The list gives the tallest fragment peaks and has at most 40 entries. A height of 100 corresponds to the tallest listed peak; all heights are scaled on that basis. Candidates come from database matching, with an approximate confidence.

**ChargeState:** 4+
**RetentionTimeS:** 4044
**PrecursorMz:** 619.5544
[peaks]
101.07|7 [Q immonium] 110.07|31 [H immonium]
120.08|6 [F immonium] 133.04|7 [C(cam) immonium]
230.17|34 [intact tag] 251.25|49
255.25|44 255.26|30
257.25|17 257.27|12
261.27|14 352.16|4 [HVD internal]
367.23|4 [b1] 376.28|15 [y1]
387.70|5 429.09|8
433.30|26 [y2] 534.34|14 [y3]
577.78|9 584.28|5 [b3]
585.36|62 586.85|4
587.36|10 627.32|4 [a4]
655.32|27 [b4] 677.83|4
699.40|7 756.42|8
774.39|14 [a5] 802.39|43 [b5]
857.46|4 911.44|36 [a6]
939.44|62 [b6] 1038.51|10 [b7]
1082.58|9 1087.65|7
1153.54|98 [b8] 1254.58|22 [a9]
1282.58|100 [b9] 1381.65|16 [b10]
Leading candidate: [TMT6plex]-HGC[Carbamidomethyl]AFHVDEVQTGGGC[Carbamidomethyl]TGK[TMT6plex] (secure, 99%)
Modifications: a TMT 6/10/11-plex tag on the N-terminus, carbamidomethylation on C3, carbamidomethylation on C16 and a TMT 6/10/11-plex tag on K19 | Molecular formula: C98[13C]8H165N29[15N]2O33S2 | Precursor mass error: +2.0 ppm | Explained intensity: 66% | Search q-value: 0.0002 | Neutral mass: 2474.188 Da | Residues whose order the peaks leave open: G2-C3, Q11-C16

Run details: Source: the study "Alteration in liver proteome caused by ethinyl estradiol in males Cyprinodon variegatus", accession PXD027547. The sample analysed here came from Cyprinodon variegatus. Sample details: run type: fraction series; material: liver; sex: male; TMT mix: 5 ethinyl estradiol 100 ng/L pools and 5 solvent control (DMSO) pools; time: 7 days exposure. enzyme=trypsin. The instrument in this experiment was LTQ Orbitrap Elite.